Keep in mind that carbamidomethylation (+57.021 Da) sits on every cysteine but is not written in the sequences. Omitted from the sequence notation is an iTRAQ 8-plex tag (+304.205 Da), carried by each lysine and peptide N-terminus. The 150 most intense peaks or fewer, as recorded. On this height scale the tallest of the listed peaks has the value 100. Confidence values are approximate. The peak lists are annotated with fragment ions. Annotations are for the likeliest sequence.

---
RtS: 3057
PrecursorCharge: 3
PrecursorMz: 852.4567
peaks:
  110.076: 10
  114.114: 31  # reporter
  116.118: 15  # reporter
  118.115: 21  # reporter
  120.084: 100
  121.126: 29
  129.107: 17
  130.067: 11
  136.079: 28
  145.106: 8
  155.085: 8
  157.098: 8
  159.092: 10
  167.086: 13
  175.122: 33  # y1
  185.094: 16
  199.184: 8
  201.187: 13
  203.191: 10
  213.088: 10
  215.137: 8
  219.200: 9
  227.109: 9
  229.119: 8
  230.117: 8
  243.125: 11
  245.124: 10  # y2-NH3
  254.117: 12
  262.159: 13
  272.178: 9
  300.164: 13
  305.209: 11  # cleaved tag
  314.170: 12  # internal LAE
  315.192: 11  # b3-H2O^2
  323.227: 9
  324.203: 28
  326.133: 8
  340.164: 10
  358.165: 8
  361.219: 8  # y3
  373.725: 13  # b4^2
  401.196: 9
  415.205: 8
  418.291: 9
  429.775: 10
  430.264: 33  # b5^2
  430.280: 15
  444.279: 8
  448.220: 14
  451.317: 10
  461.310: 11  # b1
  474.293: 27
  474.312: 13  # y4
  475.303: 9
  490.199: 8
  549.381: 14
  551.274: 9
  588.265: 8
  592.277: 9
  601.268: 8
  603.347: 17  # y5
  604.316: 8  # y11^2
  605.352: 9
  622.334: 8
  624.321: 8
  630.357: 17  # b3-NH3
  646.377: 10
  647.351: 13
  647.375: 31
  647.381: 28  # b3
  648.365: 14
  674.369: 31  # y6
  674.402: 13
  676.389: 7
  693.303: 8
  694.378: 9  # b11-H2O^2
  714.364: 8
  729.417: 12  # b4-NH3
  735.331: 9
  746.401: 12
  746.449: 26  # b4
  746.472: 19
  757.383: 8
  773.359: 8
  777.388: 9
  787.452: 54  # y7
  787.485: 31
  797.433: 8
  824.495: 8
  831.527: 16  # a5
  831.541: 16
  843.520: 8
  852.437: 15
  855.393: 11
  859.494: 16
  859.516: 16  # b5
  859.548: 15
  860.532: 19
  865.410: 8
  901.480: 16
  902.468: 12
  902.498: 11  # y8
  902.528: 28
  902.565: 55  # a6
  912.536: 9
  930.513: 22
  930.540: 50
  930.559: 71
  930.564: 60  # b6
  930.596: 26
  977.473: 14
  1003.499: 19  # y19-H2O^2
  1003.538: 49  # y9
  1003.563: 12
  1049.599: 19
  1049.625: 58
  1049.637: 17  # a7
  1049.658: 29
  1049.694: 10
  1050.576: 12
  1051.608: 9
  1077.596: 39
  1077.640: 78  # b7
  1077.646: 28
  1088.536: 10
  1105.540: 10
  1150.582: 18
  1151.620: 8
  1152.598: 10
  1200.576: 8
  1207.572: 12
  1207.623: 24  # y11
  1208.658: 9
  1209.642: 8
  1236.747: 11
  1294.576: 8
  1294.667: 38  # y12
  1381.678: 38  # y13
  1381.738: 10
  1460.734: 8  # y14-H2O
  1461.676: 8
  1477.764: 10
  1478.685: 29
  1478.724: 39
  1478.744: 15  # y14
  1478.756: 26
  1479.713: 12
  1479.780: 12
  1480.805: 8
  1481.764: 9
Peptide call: RADVLAFPSSGFTDLAEIVSR
Probability correct: 99%
Modifications: only the fixed ones
Chemical formula: C107[13C]7H183N30[15N]O35
Precursor mass error: -8.4 ppm
Bonds covered: 17 of 20
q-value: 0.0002
Protein match: Patatin like phospholipase domain containing 6 (PNPLA6, A0ABI8AHU4)
Protein's organism: Felis catus
Measured neutral mass: 2554.348 Da
Residues whose order the peaks leave open: A2-D3, G11-F12, V19-S20

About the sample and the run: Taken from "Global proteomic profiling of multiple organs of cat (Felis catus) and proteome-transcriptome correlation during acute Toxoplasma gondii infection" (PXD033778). The biological source of the sample is Felis catus. Experimental condition: time: 7 days post-infection. The peptides result from digestion with trypsin. The instrument used was TripleTOF 5600.